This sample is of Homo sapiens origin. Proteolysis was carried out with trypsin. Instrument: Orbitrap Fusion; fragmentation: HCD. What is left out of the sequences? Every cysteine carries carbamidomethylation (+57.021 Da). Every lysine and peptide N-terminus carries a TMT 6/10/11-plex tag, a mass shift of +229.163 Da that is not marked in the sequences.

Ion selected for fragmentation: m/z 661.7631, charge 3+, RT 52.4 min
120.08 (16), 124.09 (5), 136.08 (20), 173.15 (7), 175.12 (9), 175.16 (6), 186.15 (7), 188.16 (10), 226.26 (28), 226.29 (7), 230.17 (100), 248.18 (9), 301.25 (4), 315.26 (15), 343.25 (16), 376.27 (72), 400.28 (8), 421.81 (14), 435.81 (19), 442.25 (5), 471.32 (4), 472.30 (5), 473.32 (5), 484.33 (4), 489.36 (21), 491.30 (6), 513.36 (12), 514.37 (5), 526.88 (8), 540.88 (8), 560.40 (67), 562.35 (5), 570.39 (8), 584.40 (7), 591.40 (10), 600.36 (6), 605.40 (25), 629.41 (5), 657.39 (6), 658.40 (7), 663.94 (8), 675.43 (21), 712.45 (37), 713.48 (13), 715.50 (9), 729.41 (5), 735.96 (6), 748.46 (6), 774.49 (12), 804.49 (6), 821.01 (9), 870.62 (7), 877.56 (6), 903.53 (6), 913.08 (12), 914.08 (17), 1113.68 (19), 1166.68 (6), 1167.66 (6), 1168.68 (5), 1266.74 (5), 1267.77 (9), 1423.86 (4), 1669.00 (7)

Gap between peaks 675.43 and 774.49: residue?
That is a gap of 99.06, so it matches valine (V) (residue mass 99.07).

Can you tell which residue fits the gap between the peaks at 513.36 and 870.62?
Measured gap 357.26 versus residue mass 357.26: a match to lysine (K) with a TMT 6/10/11-plex tag.

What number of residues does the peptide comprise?
It has 12 residues.

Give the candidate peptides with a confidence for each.
LGLKPLEVN(deam)AIK (prob. 99%)

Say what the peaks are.
cleaved tag = 230.17; a1 = 315.26; b1 = 343.25; y1 = 376.27; b2 = 400.28; b4++ = 435.81; b5++ = 484.33; y2 = 489.36; b3 = 513.36; b6++ = 540.88; y3 = 560.40; b7++ = 605.40; y4-NH3 = 658.40; y4 = 675.43; b9++ = 712.45; y9++ = 735.96; y5 = 774.49; y11++ = 821.01; b4 = 870.62; y6 = 903.53; y8 = 1113.68

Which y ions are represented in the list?
y1, y2, y3, y4, y5, y6, y8, y9 and y11.

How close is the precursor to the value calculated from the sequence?
Against the calculated m/z of 661.7656, the error is -3.7 ppm.